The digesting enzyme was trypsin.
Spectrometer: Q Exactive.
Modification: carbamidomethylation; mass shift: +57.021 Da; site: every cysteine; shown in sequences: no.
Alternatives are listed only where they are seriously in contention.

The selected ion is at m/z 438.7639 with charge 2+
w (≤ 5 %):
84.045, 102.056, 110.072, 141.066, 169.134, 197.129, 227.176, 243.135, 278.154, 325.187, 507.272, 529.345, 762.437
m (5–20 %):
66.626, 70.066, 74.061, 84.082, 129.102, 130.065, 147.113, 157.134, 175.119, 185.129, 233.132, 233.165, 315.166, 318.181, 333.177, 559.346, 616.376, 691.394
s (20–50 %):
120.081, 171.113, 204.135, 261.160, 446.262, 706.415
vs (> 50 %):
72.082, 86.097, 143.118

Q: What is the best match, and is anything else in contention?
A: AVFLIEGK (confident)

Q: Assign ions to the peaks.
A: 143.118: a2, 86.097: L/I immonium, 72.082: V immonium, 120.081: F immonium, 171.113: b2, 446.262: y4, 706.415: y6, 204.135: y2, 261.160: int. FL, 233.165: int. FL-CO, 333.177: y3, 315.166: y3-H2O, 559.346: y5, 147.113: y1, 129.102: y1-H2O, 84.082: K-NH3 immonium, 318.181: b3, 84.045: E-H2O immonium, 227.176: int. LI, 243.135: int. IE, 102.056: E immonium

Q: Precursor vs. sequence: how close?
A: m/z (calc) = 438.7631; error = +1.8 ppm.